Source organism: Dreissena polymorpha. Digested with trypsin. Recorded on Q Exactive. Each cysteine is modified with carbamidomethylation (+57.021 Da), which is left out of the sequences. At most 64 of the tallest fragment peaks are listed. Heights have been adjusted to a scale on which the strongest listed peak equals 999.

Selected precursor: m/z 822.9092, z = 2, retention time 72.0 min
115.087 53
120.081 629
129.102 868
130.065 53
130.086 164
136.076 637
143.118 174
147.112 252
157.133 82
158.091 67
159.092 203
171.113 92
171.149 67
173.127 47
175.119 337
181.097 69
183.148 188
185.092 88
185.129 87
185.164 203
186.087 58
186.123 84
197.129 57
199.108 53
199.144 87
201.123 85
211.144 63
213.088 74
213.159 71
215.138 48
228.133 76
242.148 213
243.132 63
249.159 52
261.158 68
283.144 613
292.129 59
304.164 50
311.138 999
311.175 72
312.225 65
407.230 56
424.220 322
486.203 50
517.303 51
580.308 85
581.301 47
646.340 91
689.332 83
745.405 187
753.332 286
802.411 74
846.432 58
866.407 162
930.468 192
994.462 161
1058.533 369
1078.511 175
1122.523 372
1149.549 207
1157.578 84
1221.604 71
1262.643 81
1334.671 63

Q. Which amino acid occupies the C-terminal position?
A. Lysine, written K.

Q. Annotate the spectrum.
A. 147.112 y1 +K, 407.230 y3 +M(ox)L, 753.332 y6 +GCE, 866.407 y7 +I, 994.462 y9 +GA, 1122.523 y11 +GA, 1221.604 y12 +V, 1334.671 y13 +L, 311.138 b2 +YF, 424.220 b3 +L, 580.308 b5 +VG, 129.102 y1-H2O, 130.086 y1-NH3, 802.411 y7-CH4SO, 930.468 y9-CH4SO, 283.144 a2, 143.118 int IG-CO, 157.133 int AI-CO, 171.113 int IG, 185.129 int AI, 185.164 int LV-CO, 186.087 int GAG, 213.159 int LV, 228.133 int VGA, 242.148 int GAI, 261.158 int FL, 120.081 imm F, 136.076 imm Y

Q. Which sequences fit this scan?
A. YFLVGAGAIGCEM(ox)LK
Posterior probability: 99%

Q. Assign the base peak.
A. m/z 311.138 corresponds to b2, i.e. the first 2 residues (YF), charge 1+.

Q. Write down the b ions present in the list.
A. b2, b3 and b5.

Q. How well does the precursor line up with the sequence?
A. By calculation the m/z is 822.9098, which means an error of -0.8 ppm.